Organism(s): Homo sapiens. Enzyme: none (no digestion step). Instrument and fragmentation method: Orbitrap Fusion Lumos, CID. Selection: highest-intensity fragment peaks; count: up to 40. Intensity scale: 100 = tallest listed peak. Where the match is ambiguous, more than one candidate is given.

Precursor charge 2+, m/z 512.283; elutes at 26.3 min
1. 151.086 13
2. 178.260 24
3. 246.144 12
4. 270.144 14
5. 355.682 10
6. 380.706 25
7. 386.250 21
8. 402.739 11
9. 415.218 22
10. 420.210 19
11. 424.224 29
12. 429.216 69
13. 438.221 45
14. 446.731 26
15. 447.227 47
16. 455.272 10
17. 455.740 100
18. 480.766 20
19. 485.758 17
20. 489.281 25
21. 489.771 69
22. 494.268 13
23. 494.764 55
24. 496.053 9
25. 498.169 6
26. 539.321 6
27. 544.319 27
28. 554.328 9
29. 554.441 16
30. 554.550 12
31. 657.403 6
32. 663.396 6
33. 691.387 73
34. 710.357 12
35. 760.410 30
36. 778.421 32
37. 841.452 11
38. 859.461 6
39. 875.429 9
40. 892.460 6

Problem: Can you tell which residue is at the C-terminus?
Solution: Leucine or isoleucine (L/I)

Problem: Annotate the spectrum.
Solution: 246.144 y2 | 386.250 b3 | 544.319 b5 | 691.387 b6 | 778.421 b7 | 892.460 b8 | 446.731 b8++ | 455.272 b4-H2O | 760.410 b7-H2O | 380.706 b7-H2O++ | 875.429 b8-NH3 | 438.221 b8-NH3++ | 663.396 a6

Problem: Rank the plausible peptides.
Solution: RTKSAFSNL, 99%

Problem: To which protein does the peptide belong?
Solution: Exocyst complex component 4 (EXOC4, Q96A65), residues 723 to 731.

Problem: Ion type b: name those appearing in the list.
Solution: b3, b5, b6, b7 and b8.

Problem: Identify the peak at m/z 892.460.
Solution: Ion b8 is the peak at m/z 892.460: the first 8 residues (RTKSAFSN), charge 1+.